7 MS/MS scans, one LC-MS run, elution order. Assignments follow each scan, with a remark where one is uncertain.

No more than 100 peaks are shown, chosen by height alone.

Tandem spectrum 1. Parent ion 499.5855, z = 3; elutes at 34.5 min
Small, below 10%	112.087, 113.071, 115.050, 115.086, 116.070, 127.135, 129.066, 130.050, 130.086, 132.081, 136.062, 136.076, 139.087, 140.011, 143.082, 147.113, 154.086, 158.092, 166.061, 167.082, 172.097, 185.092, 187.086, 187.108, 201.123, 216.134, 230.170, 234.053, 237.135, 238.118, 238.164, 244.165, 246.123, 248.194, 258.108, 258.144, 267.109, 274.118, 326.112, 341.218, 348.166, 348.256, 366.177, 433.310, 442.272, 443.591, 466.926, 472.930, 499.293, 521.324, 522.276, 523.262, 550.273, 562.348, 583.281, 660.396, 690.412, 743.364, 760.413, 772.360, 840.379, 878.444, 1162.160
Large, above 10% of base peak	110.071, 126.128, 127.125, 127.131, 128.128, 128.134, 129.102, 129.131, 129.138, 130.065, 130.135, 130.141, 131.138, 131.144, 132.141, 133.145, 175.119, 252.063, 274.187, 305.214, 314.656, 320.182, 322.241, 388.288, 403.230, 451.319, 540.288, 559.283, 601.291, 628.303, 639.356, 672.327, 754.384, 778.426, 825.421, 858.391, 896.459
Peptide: unassigned

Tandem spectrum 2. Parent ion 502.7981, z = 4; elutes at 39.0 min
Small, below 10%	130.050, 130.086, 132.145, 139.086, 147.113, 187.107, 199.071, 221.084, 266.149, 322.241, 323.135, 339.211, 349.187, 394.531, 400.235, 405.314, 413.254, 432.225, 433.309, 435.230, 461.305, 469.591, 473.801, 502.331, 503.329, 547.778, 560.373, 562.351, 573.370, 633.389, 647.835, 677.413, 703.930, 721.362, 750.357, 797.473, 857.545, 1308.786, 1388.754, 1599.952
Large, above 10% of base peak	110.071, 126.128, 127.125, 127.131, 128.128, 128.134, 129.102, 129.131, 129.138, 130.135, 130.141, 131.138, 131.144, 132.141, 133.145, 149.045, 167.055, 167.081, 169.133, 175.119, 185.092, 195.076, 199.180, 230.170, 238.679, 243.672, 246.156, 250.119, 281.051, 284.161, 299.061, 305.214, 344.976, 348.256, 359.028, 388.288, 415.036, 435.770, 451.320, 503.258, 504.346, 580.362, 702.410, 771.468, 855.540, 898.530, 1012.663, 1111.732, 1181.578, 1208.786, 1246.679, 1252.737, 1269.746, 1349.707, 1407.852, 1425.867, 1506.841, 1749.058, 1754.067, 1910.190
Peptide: unknown

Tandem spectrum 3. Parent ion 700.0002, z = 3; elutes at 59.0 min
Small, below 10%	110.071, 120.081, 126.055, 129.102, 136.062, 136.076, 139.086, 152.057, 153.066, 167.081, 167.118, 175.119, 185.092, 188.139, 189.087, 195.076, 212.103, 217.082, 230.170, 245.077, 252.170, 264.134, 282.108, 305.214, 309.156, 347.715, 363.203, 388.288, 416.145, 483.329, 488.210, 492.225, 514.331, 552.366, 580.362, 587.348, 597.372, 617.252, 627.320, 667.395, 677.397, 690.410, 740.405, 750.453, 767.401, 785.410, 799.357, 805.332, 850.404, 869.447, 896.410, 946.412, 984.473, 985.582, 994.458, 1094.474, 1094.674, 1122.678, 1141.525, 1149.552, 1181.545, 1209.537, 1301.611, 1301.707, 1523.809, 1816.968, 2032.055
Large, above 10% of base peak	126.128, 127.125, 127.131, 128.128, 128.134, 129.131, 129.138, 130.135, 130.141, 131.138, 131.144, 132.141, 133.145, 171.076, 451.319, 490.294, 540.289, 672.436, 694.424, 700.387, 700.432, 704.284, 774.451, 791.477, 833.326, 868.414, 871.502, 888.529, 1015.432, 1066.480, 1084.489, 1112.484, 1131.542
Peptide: not identified

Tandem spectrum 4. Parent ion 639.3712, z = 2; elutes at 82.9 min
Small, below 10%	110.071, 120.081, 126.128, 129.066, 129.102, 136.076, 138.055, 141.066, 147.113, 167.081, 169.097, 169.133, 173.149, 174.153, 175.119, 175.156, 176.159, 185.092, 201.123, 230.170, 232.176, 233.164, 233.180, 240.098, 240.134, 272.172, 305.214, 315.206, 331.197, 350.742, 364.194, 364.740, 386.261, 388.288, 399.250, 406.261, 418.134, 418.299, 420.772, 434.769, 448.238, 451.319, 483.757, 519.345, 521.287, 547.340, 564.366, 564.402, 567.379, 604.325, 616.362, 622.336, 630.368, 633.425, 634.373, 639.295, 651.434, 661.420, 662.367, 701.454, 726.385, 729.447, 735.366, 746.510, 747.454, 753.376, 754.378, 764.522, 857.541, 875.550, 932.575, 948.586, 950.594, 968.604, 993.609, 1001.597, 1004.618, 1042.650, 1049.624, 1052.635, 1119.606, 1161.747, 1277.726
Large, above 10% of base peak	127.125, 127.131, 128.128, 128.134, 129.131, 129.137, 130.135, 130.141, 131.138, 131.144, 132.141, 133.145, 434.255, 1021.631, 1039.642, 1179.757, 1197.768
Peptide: unassigned

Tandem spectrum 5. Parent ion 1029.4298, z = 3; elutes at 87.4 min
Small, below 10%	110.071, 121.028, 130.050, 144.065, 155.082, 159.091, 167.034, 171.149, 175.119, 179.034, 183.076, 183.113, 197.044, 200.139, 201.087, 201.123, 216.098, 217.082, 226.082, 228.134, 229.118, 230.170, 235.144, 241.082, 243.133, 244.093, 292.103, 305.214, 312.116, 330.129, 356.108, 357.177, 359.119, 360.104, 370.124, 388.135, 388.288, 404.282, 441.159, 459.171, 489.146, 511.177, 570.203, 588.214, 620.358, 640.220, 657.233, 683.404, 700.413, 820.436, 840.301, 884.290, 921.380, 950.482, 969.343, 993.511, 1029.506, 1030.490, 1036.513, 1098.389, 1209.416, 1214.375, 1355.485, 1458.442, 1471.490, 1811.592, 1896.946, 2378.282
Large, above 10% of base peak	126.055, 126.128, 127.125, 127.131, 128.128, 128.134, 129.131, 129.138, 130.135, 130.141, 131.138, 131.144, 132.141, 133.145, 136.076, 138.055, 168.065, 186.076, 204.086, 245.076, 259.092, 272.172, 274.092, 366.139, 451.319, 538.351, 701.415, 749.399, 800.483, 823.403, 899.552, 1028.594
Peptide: none found

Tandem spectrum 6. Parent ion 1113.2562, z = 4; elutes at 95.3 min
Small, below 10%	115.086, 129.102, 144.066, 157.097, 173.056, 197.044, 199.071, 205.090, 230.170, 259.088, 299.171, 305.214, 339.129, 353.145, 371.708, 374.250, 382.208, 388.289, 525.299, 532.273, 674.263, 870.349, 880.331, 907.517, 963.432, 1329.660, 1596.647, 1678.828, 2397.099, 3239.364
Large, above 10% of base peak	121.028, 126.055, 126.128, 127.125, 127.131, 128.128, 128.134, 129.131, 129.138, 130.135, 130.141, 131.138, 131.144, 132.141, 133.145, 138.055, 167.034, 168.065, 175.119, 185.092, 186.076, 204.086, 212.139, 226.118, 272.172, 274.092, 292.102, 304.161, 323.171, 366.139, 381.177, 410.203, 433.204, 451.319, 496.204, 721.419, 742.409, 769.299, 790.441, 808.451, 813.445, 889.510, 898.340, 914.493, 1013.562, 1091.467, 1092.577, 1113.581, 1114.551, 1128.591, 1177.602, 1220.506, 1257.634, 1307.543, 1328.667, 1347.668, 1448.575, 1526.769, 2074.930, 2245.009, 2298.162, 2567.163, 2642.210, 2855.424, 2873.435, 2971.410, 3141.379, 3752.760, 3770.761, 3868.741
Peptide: unidentified

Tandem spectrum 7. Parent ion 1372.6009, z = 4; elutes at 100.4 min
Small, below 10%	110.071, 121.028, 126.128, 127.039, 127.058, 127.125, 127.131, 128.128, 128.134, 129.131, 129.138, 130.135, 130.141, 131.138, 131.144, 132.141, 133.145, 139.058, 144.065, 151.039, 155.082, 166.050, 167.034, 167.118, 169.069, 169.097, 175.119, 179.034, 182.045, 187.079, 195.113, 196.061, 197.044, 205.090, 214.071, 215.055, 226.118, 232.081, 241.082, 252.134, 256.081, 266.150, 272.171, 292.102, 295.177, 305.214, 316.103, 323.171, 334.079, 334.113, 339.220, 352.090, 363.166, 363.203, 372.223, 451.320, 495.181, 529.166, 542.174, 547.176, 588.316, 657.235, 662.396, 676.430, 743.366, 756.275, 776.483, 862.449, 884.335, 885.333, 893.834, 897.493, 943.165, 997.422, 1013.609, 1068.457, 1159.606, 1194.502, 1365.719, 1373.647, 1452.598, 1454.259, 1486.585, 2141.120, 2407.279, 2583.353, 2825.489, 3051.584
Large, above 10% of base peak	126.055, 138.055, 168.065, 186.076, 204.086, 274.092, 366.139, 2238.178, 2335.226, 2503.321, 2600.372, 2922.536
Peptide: none found

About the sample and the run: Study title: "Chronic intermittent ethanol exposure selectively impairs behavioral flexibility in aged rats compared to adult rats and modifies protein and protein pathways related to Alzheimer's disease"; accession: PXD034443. Sample source (organism): Rattus norvegicus. Conditions of this sample: material: hippocampus; time: young adult (8 weeks old at start); extract: phosphopeptide enrichment; tmt mix: ethanol gavage and water gavage rats; fraction: 3. Peptides were generated by digestion with trypsin. The mass spectrometer used for acquisition was Q Exactive HF.